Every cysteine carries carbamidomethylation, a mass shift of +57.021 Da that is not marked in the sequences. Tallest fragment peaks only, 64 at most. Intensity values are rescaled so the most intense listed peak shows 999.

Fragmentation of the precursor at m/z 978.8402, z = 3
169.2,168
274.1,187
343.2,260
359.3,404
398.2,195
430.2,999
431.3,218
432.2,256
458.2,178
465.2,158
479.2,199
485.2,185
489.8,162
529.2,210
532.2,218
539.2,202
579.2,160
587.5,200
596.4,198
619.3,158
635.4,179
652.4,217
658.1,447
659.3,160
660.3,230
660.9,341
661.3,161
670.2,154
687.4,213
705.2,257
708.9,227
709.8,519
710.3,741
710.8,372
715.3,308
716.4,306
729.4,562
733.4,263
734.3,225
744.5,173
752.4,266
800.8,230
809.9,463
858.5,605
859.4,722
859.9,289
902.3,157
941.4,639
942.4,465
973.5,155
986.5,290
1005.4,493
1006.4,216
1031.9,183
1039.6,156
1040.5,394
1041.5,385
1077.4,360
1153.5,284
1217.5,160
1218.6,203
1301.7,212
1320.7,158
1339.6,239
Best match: VPALNTHPVFINDLADLVM(ox)EALDAPSR
Posterior probability: 99%
Molecular formula: C130H208N34O41S
Calculated monoisotopic mass: 2933.4957 Da
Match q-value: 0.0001
Species: Trichodesmium erythraeum
Observed mass: 2933.499 Da
Interpreted peaks:
169.2,168 [a2]
274.1,187 [?]
343.2,260 [?]
359.3,404 [y3]
398.2,195 [?]
430.2,999 [y4]
431.3,218 [y4 13C]
432.2,256 [?]
458.2,178 [?]
465.2,158 [b9 2+]
479.2,199 [?]
485.2,185 [?]
489.8,162 [?]
529.2,210 [?]
532.2,218 [?]
539.2,202 [?]
579.2,160 [b6-NH3]
587.5,200 [?]
596.4,198 [b6]
619.3,158 [?]
635.4,179 [?]
652.4,217 [b12 2+]
658.1,447 [?]
659.3,160 [?]
660.3,230 [?]
660.9,341 [?]
661.3,161 [?]
670.2,154 [?]
687.4,213 [?]
705.2,257 [?]
708.9,227 [?]
709.8,519 [?]
710.3,741 [b13 2+]
710.8,372 [?]
715.3,308 [?]
716.4,306 [?]
729.4,562 [y7]
733.4,263 [b7]
734.3,225 [?]
744.5,173 [?]
752.4,266 [?]
800.8,230 [?]
809.9,463 [?]
858.5,605 [y8]
859.4,722 [b16 2+]
859.9,289 [?]
902.3,157 [?]
941.4,639 [?]
942.4,465 [?]
973.5,155 [?]
986.5,290 [?]
1005.4,493 [y9]
1006.4,216 [y9 13C]
1031.9,183 [?]
1039.6,156 [?]
1040.5,394 [?]
1041.5,385 [?]
1077.4,360 [?]
1153.5,284 [?]
1217.5,160 [y11]
1218.6,203 [?]
1301.7,212 [?]
1320.7,158 [?]
1339.6,239 [?]

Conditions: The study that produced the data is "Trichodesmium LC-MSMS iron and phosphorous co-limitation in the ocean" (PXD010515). Species: Trichodesmium erythraeum IMS101. The sample: strain: IMS101. Digestion of the proteins employed trypsin. MS instrument: Orbitrap Fusion. MS2 resolution: low (0.5 m/z tolerance).